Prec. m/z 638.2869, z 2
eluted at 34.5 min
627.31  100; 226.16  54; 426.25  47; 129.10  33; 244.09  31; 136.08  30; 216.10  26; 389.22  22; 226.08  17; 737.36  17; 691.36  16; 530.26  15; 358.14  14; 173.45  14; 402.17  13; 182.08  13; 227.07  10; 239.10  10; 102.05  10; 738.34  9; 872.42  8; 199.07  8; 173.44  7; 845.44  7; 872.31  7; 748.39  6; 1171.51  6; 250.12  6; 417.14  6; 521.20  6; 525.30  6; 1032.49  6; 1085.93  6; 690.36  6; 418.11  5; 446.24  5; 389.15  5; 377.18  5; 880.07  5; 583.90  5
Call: NENYQPKYGY
P(correct): 99%
Chemical formula: C58H78N14O19 | Calculated monoisotopic mass: 1274.5568 Da | Precursor mass error: +1.9 ppm | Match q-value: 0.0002 | Protein: Tripartite motif-containing protein 5 (TRIM5, Q9C035) | Position in protein: 390-399 | Protein's organism: Homo sapiens | Order not fixed by the main ion series: N1-E2
Ion assignments:
ion	m/z
imm. E	102.05
imm. Y	136.08
y1+	182.08
a2+	216.10
b2-H2O+	226.08
int. PK	226.16
b2-NH3+	227.07
y2+	239.10
b2+	244.09
b3+	358.14
int. PKY	389.22
y3+	402.17
int. PKYG	446.24
b4+	521.20
y4+	530.26
y5+	627.31
y6-NH3+	738.34
y8+	1032.49

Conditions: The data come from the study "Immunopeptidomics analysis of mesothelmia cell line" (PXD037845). Taxonomy: Homo sapiens. HLA class I immunopeptidome of a patient-derived epithelioid mesothelioma cell line, explored to find candidate tumor antigens (cancer testis antigens, endogenous retrovirus-derived and modified peptides) for vaccines. HLA-I peptides were immunoprecipitated from one cell line and fractionated into 10 pooled RP-HPLC fractions, each analysed by LC-MS/MS. Prep note: protease digestion skipped. Data were collected on Orbitrap Fusion.